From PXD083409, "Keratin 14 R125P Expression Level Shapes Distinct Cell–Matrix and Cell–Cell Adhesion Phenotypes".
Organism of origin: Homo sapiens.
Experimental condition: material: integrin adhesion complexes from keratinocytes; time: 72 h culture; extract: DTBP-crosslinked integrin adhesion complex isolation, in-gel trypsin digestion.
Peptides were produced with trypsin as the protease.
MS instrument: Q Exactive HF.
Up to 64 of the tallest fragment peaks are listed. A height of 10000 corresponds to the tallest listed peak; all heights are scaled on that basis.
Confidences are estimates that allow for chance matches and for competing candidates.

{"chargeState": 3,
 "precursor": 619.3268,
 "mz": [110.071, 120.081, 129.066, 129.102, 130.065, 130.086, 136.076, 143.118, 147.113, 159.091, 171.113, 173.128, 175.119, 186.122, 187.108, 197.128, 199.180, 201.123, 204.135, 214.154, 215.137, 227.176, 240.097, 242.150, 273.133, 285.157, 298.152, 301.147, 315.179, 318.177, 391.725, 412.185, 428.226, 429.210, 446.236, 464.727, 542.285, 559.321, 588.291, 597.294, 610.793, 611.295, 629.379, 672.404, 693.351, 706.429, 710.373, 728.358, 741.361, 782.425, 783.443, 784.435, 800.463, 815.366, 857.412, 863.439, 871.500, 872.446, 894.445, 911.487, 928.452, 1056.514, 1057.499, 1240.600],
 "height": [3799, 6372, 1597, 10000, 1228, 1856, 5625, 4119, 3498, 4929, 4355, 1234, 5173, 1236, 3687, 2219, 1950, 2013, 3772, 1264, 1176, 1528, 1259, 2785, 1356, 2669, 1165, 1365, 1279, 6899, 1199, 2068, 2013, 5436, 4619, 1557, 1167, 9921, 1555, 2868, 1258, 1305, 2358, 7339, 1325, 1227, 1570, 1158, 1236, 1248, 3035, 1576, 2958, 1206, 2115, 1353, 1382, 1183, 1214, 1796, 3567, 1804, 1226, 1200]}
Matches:
- LGNWKEEAQQLLQNGK (confidence 99%)
Molecular formula: C81H130N24O26
Calculated monoisotopic mass: 1854.9588 Da
Intensity explained: 61%
Cleavages seen: 11 of 15
Taxon: Homo sapiens
Peak assignments: [(129.102, "y1-H2O"), (130.086, "y1-NH3"), (143.118, "a2"), (147.113, "y1"), (159.091, "imm. W"), (171.113, "b2"), (186.122, "y2-H2O"), (187.108, "y2-NH3"), (199.180, "int(LL-CO)"), (204.135, "y2"), (214.154, "int(QL-CO)"), (227.176, "int(LL)"), (242.150, "int(QL)"), (285.157, "b3"), (301.147, "y3-NH3"), (318.177, "y3"), (428.226, "y4-H2O"), (429.210, "b7^2+"), (446.236, "y4"), (464.727, "b8^2+"), (559.321, "y5"), (672.404, "y6"), (783.443, "y7-NH3"), (800.463, "y7"), (857.412, "b7"), (863.439, "y15-NH3^2+"), (911.487, "y8-NH3"), (928.452, "b8"), (1056.514, "b9")]